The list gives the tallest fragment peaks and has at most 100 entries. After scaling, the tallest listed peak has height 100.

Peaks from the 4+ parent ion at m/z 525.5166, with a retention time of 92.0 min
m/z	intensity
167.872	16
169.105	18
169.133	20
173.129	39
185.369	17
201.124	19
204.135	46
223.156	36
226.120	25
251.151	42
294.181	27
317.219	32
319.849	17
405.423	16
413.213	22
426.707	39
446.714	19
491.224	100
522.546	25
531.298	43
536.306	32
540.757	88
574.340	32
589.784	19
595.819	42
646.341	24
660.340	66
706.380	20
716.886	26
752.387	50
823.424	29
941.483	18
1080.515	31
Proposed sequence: STHEFLHEVPVASEEIFK
Reliability: 90%
Modifications: none; Monoisotopic mass: 2098.0371 Da; Precursor error: +0.1 ppm; Intensity explained: 47%; Measured neutral mass: 2098.037 Da
Peak identities: 204.135 y3^2; 223.156 internal-LH-28; 251.151 internal-LH; 294.181 y2; 426.707 b7^2; 491.224 b8^2; 536.306 y4; 540.757 b9^2; 752.387 y6; 823.424 y7; 1080.515 b9

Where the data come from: Species of origin: Mus musculus. Digestion enzyme: trypsin. MS instrument: Orbitrap Exploris 480 | fragmentation: HCD.